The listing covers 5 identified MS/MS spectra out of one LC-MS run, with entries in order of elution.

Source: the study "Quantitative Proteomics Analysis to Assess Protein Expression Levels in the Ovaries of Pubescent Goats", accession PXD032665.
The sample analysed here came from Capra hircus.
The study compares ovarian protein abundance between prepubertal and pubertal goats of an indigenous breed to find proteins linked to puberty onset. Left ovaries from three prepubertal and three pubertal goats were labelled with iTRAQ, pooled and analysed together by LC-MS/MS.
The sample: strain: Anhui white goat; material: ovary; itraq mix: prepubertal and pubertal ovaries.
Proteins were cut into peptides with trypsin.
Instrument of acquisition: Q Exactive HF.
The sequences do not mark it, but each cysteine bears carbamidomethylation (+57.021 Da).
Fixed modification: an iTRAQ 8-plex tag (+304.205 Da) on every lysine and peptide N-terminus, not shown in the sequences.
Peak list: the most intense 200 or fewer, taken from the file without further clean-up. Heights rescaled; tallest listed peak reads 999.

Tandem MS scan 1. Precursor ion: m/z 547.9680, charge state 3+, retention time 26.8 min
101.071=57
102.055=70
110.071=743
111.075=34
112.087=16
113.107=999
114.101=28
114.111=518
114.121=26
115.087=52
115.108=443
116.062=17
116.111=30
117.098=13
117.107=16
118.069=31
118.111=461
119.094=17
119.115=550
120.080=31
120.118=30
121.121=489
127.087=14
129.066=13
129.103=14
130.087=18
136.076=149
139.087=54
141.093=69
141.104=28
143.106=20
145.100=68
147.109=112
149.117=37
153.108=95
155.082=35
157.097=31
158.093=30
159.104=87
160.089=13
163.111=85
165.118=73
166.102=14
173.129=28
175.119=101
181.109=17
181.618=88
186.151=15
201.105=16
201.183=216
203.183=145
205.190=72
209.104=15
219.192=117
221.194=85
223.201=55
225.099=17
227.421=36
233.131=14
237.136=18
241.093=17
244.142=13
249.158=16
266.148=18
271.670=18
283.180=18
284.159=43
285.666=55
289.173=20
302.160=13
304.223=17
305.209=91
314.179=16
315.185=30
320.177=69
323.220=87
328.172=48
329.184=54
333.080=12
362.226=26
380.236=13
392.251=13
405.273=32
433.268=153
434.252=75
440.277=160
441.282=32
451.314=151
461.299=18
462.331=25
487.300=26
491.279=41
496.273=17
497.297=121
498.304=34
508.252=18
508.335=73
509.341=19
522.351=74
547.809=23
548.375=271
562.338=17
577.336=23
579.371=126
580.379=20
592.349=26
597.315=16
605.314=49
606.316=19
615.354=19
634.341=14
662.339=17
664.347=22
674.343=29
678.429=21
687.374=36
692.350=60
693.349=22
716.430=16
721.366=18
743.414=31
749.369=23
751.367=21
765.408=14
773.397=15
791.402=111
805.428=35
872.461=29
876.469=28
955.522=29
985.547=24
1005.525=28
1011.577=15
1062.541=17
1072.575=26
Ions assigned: 175.119 (y1+); 487.300 (y4+); 615.354 (y5+); 743.414 (y6+); 872.461 (y7+); 985.547 (y8+); 1072.575 (y9+); 605.314 (y10++); 433.268 (b1+); 285.666 (b2++); 329.184 (b3++); 158.093 (y1-NH3+); 320.177 (b3-H2O++); 405.273 (a1+); 101.071 (immonium Q); 102.055 (immonium E); 110.071 (immonium H); 112.087 (immonium R-NH3); 113.107 (tag reporter); 114.111 (tag reporter); 114.121 (tag reporter); 115.108 (tag reporter); 116.111 (tag reporter); 117.107 (tag reporter); 118.111 (tag reporter); 119.115 (tag reporter); 120.118 (tag reporter); 121.121 (tag reporter); 111.075 (immonium H isotope)
Leading candidate: QHSLEQQIQAR
Confidence: 90%
Alternatives: nothing close
Calculated mass: 1640.8901 Da
Mass error: -4.8 ppm
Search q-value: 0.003
Precursor neutral mass: 1640.882 Da
Order not shown by the fragments: I8-A10

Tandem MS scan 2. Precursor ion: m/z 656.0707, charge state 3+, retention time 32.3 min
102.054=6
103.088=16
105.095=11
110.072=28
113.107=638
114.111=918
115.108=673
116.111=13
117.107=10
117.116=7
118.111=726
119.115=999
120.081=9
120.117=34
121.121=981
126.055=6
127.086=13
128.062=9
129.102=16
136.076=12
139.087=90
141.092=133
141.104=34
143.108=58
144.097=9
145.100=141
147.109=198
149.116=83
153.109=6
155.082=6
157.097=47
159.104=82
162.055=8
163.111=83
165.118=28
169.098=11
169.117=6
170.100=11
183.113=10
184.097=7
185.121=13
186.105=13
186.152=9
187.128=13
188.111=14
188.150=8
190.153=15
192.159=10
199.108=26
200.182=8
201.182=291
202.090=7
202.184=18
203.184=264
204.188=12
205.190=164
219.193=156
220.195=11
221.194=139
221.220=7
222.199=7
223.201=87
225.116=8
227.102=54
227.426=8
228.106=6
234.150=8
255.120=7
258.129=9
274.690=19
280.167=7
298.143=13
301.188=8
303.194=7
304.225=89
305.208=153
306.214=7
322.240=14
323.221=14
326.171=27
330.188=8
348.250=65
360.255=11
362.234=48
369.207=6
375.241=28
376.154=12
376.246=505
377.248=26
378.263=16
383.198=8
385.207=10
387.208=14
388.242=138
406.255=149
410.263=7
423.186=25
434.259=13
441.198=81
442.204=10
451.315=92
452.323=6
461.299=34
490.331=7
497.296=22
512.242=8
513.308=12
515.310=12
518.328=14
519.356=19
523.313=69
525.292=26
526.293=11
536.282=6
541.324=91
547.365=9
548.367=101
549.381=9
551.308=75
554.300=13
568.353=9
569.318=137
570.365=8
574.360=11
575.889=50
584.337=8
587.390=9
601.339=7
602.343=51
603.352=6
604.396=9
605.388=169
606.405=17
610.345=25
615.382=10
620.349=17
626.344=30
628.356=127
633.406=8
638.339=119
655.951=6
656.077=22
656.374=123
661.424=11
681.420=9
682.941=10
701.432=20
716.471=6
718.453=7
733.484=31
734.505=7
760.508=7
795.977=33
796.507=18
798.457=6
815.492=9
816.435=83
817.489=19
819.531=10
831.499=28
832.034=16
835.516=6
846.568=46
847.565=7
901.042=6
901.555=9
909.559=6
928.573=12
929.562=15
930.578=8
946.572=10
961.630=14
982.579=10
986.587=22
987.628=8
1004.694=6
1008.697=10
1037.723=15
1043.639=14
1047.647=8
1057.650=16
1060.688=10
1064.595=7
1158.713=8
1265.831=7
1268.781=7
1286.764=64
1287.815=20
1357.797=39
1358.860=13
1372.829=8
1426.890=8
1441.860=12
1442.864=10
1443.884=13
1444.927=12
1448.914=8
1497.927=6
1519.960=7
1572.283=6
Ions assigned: 451.315 (y1+); 548.367 (y2+); 274.690 (y2++); 605.388 (y3+); 303.194 (y3++); 575.889 (y5++); 633.406 (y6++); 682.941 (y7++); 795.977 (y9++); 376.246 (b1+); 602.343 (b3+); 816.435 (b5+); 681.420 (b7++); 584.337 (b3-H2O+); 348.250 (a1+); 326.171 (int. PEV); 441.198 (int. PEVD); 102.054 (immonium E); 113.107 (tag reporter); 114.111 (tag reporter); 115.108 (tag reporter); 116.111 (tag reporter); 117.107 (tag reporter); 117.116 (tag reporter); 118.111 (tag reporter); 119.115 (tag reporter); 120.117 (tag reporter); 121.121 (tag reporter); 377.248 (b1+ isotope); 442.204 (int. PEVD isotope); 603.352 (b3+ isotope)
Leading candidate: APEVDIKGPK
Confidence: 85%
Alternatives: none of these (prob. 15%)
Calculated mass: 1965.2027 Da
Mass error: -6.3 ppm
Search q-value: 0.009
Precursor neutral mass: 1965.190 Da
Order not shown by the fragments: P2-E3, I6-K7

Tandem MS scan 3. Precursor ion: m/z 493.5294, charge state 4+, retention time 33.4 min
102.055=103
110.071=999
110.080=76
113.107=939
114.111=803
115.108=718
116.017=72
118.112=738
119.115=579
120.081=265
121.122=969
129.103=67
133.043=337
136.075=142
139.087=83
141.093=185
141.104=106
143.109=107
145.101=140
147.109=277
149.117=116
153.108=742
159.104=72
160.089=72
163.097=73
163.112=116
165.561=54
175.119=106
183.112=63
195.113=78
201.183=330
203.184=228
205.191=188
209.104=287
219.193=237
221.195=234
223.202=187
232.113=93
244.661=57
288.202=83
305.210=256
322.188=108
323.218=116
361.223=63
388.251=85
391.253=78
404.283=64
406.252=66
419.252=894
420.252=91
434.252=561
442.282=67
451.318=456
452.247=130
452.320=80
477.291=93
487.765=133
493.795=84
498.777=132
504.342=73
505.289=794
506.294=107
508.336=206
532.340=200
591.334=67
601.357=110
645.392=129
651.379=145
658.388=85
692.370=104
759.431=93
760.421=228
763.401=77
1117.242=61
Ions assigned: 451.318 (y1+); 508.336 (y2+); 645.392 (y3+); 760.421 (y4+); 498.777 (y6++); 419.252 (b1+); 532.340 (b2+); 692.370 (b3+); 391.253 (a1+); 504.342 (a2+); 322.188 (int. LAH); 110.071 (immonium H); 133.043 (immonium C(cam)); 305.210 (cleaved tag); 113.107 (tag reporter); 114.111 (tag reporter); 115.108 (tag reporter); 118.112 (tag reporter); 119.115 (tag reporter); 121.122 (tag reporter); 420.252 (b1+ isotope); 452.320 (y1+ isotope)
Leading candidate: NICVLAHVDHGK
Confidence: 95%
Alternatives: nothing close
Calculated mass: 1970.0981 Da
Mass error: -4.9 ppm
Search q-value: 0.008
Precursor neutral mass: 1970.088 Da
Order not shown by the fragments: V4-A6, H7-V8

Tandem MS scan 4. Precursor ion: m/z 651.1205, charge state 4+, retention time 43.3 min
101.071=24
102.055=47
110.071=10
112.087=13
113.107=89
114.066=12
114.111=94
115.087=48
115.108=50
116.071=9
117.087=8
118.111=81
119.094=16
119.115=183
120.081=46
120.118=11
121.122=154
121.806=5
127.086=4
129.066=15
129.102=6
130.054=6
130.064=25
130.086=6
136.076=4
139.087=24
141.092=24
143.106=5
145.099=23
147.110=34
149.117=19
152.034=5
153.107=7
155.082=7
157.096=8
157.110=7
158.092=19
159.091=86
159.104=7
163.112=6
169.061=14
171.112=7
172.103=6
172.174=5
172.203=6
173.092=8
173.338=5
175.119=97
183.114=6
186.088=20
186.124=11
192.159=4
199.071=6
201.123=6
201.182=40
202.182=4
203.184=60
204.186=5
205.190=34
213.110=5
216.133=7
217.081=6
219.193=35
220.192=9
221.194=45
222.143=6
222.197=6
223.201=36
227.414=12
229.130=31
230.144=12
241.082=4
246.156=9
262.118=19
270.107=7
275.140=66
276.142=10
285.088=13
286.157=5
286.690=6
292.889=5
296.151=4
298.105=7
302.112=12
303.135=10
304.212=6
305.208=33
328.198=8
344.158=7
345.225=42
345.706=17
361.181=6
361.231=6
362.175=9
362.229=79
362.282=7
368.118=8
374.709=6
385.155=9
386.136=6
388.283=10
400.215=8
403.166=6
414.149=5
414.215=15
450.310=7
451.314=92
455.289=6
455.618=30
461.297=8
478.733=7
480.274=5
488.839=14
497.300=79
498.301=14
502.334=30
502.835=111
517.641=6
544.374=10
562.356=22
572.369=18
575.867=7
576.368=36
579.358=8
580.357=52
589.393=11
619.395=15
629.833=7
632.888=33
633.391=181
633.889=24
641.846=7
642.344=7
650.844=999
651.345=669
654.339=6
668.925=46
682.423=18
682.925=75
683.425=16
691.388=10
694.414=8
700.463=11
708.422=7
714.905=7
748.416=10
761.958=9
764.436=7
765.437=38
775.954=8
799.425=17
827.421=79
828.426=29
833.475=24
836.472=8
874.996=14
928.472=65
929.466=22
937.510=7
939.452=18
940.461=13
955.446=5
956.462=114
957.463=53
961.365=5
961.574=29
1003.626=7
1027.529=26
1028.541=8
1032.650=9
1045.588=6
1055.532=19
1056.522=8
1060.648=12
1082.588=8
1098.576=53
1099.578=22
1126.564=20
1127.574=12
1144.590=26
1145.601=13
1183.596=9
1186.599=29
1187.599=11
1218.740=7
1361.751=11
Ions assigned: 451.314 (y1+); 362.229 (b1+); 572.369 (b3+); 502.835 (b4++); 576.368 (b5++); 633.391 (b6++); 682.925 (b7++); 775.954 (b8++); 833.475 (b9++); 345.706 (y3-NH3++); 874.996 (b10-H2O++); 544.374 (a3+); 361.181 (int. FNV); 694.414 (int. KFN); 101.071 (immonium Q); 159.091 (immonium W); 305.208 (cleaved tag); 113.107 (tag reporter); 114.111 (tag reporter); 115.108 (tag reporter); 118.111 (tag reporter); 119.115 (tag reporter); 120.118 (tag reporter); 121.122 (tag reporter); 633.889 (b6++ isotope); 683.425 (b7++ isotope)
Leading candidate: GPIKFNVWDTAGQQK
Confidence: 85%
Alternatives: none of these (prob. 15%)
Calculated mass: 2600.4843 Da
Mass error: -12.1 ppm
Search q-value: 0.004
Precursor neutral mass: 2600.453 Da
Order not shown by the fragments: P2-I3, T10-Q14

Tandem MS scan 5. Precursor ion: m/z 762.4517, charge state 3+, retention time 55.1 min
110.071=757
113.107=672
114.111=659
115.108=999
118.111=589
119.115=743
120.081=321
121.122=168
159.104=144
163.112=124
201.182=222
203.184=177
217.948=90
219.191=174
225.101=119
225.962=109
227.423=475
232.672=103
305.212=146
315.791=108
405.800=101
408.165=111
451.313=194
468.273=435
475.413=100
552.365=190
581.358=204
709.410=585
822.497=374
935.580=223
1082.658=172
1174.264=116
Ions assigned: 451.313 (y1+); 552.365 (y2+); 468.273 (b1+); 581.358 (b2+); 709.410 (b3+); 822.497 (b4+); 935.580 (b5+); 1082.658 (b6+); 110.071 (immonium H); 305.212 (cleaved tag); 113.107 (tag reporter); 114.111 (tag reporter); 115.108 (tag reporter); 118.111 (tag reporter); 119.115 (tag reporter); 121.122 (tag reporter)
Leading candidate: YLQIIFLHSNSITK
Confidence: 98%
Alternatives: nothing close
Calculated mass: 2284.3405 Da
Mass error: -3.1 ppm
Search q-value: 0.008
Precursor neutral mass: 2284.333 Da
Order not shown by the fragments: L7-I12